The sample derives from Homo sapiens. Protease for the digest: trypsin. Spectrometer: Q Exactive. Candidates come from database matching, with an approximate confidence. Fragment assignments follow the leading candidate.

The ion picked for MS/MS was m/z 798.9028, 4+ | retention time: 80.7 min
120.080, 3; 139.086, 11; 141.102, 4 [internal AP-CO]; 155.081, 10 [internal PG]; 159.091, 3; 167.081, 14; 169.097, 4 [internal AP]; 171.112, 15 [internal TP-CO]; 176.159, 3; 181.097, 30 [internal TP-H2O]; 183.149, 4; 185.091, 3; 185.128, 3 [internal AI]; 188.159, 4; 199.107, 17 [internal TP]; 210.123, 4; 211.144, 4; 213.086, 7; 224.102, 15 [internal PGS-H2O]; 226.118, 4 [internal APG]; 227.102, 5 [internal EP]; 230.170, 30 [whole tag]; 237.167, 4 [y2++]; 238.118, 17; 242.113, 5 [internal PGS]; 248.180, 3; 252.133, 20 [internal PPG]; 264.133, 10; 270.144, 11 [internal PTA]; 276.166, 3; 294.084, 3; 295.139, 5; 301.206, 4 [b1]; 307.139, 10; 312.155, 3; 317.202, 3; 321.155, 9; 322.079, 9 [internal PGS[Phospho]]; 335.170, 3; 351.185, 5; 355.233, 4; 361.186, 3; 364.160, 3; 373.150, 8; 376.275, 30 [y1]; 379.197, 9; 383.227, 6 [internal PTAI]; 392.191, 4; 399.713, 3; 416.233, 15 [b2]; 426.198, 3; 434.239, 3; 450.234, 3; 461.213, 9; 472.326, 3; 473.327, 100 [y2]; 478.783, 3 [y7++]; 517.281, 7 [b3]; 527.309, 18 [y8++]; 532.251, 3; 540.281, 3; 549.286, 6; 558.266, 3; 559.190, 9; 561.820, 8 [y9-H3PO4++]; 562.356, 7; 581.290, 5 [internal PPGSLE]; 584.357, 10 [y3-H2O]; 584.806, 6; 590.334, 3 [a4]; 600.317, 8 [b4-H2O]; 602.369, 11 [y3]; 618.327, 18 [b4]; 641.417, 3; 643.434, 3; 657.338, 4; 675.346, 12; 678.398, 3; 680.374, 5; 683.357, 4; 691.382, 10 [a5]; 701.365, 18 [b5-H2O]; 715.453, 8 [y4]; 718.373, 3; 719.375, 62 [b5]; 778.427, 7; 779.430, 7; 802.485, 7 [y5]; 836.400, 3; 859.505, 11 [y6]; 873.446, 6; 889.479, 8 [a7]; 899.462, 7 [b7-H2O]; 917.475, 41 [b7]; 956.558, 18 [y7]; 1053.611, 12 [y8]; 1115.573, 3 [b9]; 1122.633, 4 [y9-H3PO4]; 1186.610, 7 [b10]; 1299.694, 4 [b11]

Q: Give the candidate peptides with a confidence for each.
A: [TMT6plex]-ADTTTPTPTAILAPGS[Phospho]PAS[Phospho]PPGSLEPK[TMT6plex]
Posterior probability: 98%

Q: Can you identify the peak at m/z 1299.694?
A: Peak at m/z 1299.694, assigned b11: the first 11 residues (ADTTTPTPTAI), charge 1+.

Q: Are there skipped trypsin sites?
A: Zero missed sites.